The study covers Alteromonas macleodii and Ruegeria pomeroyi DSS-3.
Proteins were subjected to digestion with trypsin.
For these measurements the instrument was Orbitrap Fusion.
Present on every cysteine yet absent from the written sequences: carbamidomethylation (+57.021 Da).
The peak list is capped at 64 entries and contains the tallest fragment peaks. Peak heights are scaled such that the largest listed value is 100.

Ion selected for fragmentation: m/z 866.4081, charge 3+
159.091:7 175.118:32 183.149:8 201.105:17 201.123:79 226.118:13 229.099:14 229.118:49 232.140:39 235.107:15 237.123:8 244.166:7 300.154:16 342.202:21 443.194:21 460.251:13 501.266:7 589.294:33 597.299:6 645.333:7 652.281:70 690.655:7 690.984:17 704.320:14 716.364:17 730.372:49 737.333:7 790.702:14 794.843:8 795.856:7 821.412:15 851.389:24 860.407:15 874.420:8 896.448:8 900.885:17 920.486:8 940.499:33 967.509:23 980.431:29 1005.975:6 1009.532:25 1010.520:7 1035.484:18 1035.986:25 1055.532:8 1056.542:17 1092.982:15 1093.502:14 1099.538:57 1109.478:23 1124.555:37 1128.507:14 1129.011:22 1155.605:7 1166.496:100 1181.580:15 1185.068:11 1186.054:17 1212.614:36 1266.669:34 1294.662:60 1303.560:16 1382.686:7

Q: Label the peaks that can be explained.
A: y(1) +R at 175.12, y(2) +G at 232.14, y(4) +VE at 460.25, y(5) +E at 589.29, y(6) +D at 704.32, y(7) +F at 851.39, y(8) +E at 980.43, y(9) +E at 1109.48, y(10) +G at 1166.50, y(11) +H at 1303.56, y(11)^2 at 652.28, y(13)^2 +GI at 737.33, y(14)^2 +D at 794.84, y(16)^2 +PD at 900.89, y(18)^2 +LR at 1035.48, y(19)^2 +D at 1092.98, y(20)^2 +A at 1128.51, b(2) +DI at 229.12, b(3) +L at 342.20, b(9) at 1009.53, b(10) +D at 1124.56, b(11) +G at 1181.58, b(12) +I at 1294.66, b(13)^2 +H at 716.36, a(2) at 201.12, a(12) at 1266.67, prec-18^3 at 860.41, internal LAD at 300.15, y(18)^2 isotope at 1035.99, y(20)^2 isotope at 1129.01

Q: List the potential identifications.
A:
#1 DILADLRPDDGIHGEEFDEVEGR - 99%
Likely interfering peptide: TDQTRPTALDLPMVDPLPQETQK [z=3] - y(6) at 730.37, y(9) at 1055.53, b(10) at 1099.54, b(11) at 1212.61